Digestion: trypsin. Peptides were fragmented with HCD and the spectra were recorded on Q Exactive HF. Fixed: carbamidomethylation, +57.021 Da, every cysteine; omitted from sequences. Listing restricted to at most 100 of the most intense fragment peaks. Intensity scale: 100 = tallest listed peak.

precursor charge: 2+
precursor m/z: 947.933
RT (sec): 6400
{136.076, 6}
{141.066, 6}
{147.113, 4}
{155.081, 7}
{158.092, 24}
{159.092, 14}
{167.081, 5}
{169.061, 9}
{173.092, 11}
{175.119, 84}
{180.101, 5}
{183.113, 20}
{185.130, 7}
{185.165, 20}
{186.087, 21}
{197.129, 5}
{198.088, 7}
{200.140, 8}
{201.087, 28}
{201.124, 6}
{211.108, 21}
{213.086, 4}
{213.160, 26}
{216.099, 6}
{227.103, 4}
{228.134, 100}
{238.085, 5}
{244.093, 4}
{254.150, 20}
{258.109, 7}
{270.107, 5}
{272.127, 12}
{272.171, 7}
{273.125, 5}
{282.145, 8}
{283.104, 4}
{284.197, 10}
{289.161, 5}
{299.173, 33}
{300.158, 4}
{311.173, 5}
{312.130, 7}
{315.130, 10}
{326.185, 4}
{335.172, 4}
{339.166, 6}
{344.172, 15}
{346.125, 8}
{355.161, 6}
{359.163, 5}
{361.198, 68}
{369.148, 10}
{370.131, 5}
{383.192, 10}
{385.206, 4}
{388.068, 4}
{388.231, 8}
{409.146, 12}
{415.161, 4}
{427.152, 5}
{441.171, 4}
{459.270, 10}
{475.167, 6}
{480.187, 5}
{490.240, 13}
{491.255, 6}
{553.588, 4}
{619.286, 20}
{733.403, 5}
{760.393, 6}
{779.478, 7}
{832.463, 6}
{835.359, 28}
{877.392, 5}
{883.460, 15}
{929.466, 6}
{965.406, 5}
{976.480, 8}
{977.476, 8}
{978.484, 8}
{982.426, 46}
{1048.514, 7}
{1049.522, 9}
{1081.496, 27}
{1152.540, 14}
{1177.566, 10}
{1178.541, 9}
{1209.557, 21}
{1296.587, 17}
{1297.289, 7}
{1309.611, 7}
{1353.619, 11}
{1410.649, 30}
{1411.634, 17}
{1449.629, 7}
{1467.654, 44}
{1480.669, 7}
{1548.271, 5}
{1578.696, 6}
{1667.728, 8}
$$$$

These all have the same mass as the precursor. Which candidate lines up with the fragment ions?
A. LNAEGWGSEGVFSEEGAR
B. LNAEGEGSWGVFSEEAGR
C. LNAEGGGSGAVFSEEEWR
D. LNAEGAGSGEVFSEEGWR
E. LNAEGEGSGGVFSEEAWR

Candidate C: LNAEGGGSGAVFSEEEWR. Ion types: b and y; matched: 6 for A, 6 for B, 16 for C, 7 for D and 7 for E.

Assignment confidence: near certain
Ions assigned: 158.092 [y1-NH3]; 159.092 [imm(W)]; 173.092 [int(AE-CO)]; 175.119 [y1]; 186.087 [int(NA)]; 198.088 [int(SGA-H2O)]; 200.140 [a2]; 201.087 [int(AE)]; 211.108 [b2-NH3]; 216.099 [int(SGA)]; 228.134 [b2]; 244.093 [int(EGG)]; 258.109 [int(AEG)]; 282.145 [b3-NH3]; 299.173 [b3]; 315.130 [int(NAE)]; 344.172 [y2-NH3]; 346.125 [int(SEE)]; 361.198 [y2]; 475.167 [int(SEEE)]; 490.240 [y3]; 619.286 [y4]; 835.359 [y6]; 965.406 [y7-NH3]; 982.426 [y7]; 1081.496 [y8]; 1152.540 [y9]; 1209.557 [y10]; 1296.587 [y11]; 1353.619 [y12]; 1410.649 [y13]; 1449.629 [y14-H2O]; 1467.654 [y14]; 1578.696 [y15-H2O]; 1667.728 [y16]